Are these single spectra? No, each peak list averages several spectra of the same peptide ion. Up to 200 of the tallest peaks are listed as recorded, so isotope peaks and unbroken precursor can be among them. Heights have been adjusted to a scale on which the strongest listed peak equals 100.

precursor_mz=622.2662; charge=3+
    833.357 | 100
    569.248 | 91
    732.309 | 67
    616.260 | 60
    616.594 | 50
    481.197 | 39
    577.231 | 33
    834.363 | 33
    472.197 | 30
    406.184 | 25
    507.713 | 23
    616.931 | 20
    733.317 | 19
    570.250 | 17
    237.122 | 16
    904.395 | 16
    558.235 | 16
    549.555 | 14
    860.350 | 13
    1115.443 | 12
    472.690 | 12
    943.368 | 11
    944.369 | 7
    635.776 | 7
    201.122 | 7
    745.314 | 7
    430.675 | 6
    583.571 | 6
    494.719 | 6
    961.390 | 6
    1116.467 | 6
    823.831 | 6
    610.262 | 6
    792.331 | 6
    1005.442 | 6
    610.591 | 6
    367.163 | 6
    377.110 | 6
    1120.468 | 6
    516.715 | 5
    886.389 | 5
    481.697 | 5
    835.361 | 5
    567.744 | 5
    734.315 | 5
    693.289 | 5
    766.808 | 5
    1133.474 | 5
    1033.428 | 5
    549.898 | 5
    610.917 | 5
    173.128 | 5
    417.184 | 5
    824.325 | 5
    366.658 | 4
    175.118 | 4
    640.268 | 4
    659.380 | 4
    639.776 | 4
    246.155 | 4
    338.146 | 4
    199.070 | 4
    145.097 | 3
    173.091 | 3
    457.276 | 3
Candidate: VTNM[Oxidation]DPADTATYYC[Carbamidomethyl]AR 98%
Modified residues: oxidation on M4 and carbamidomethylation on C14
Calculated mass: 1863.7767 Da
Intensity explained: 70%
Bond coverage: 11 of 15
Order not fixed by the main ion series: V1-T2, N3-D5, P6-A7
Assigned peaks: {"175.118": "y1", "246.155": "y2", "406.184": "y3", "569.248": "y4", "732.309": "y5", "366.658": "y5++", "833.357": "y6", "417.184": "y6++", "904.395": "y7", "1005.442": "y8", "1120.468": "y9", "201.122": "b2", "577.231": "b5", "745.314": "b7", "860.350": "b8", "961.390": "b9", "1133.474": "b11", "886.389": "y7-H2O", "635.776": "y11-H2O++", "693.289": "y12-H2O++", "766.808": "y13-H2O++", "823.831": "y14-H2O++", "173.128": "a2", "616.260": "parent-H2O+++", "145.097": "TA-CO internal", "173.091": "TA internal", "377.110": "NM[Oxidation]D internal", "570.250": "y4 isotope", "616.594": "parent-H2O+++ isotope", "616.931": "parent-H2O+++ 2nd isotope", "733.317": "y5 isotope", "734.315": "y5 2nd isotope", "824.325": "y14-H2O++ isotope", "834.363": "y6 isotope", "835.361": "y6 2nd isotope"}

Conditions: Precursor fragmentation: HCD.